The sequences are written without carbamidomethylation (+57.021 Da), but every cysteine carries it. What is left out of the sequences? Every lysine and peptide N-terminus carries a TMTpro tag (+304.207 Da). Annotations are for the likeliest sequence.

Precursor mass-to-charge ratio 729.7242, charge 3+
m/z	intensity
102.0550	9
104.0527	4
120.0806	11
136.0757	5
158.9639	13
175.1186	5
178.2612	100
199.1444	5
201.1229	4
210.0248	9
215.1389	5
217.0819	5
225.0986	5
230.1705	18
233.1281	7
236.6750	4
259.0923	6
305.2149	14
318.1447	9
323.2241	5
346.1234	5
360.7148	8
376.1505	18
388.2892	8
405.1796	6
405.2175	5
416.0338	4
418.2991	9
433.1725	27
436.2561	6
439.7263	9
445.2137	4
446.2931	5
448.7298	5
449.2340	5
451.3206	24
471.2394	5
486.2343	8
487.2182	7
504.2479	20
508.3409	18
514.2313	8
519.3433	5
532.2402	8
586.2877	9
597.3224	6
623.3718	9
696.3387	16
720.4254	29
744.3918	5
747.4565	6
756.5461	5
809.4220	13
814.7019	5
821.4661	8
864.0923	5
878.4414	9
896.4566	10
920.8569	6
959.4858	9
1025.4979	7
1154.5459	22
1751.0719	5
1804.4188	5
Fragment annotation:
mz,ion
102.0550,immonium E
104.0527,immonium M
305.2149,intact tag
346.1234,int(SEE)
360.7148,y4++
436.2561,b1
451.3206,y1
508.3409,y2
623.3718,y3
696.3387,b3
720.4254,y4
809.4220,b4
821.4661,y5
878.4414,b5-H2O
896.4566,b5
1025.4979,b6
1154.5459,b7
Suggested sequence: MMELSEEVLTPDGK (near certain, 99%)
Mods: only the fixed ones | Molecular formula: C82[13C]14H161N17[15N]4O31S2 | Error: +2.2 ppm | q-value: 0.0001 | Source protein: Guanylate cyclase soluble subunit alpha-2 (Gucy1a2, F8VQK3) | Protein positions: 594-607 | Protein's organism: Mus musculus | Residues the ladder does not order: M2-E3, V8-L9

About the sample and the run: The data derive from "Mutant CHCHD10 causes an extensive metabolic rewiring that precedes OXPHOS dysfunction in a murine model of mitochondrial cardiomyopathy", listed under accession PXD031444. Species of origin: Mus musculus. The sample: material: heart. For digestion, trypsin was used. The spectra come from Orbitrap Fusion Lumos, and fragmentation was by HCD.